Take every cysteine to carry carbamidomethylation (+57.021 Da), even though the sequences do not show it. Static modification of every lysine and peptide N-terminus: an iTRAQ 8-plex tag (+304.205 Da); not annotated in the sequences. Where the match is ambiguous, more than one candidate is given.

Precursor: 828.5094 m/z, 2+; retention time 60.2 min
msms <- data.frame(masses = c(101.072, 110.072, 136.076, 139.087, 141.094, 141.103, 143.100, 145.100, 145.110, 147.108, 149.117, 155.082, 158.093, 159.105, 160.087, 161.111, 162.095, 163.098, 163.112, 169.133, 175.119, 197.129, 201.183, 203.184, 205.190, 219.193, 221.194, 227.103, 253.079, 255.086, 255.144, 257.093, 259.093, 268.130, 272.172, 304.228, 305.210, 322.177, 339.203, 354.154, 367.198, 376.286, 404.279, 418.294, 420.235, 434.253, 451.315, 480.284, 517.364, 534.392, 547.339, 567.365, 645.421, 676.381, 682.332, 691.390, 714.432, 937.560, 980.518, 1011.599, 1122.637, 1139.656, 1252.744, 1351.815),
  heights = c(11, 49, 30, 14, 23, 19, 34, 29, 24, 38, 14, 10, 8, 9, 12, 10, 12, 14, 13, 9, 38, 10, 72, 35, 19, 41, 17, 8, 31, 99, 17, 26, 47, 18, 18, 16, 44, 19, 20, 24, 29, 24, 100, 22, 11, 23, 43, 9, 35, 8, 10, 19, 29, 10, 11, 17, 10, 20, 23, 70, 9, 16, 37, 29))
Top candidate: VLQPTVFPVVPR (almost certain)
Modifications: only the fixed ones
Molecular formula: C72[13C]7H130N19[15N]O18
Share of listed intensity explained: 31%
Bonds covered: 7 of 11
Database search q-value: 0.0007
Source protein: Long-chain-fatty-acid--CoA ligase 1 (ACSL1, P33121)
Organism: Homo sapiens
Neutral mass: 1655.004 Da
What each peak is: 404.279 b1, 1011.599 y9, 305.210 tag ion, 175.119 y1, 1252.744 y11, 517.364 b2, 645.421 b3, 376.286 a1, 339.203 internal LQP, 567.365 y5, 272.172 y2, 255.144 y2-NH3, 1139.656 y10, 101.072 immonium Q, 714.432 y6, 1122.637 y10-NH3, 158.093 y1-NH3

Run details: Taxon: Homo sapiens. Recorded for this sample: material: uterosacral ligament connective tissue. The sample was digested using trypsin. What were the spectra measured on? Q Exactive.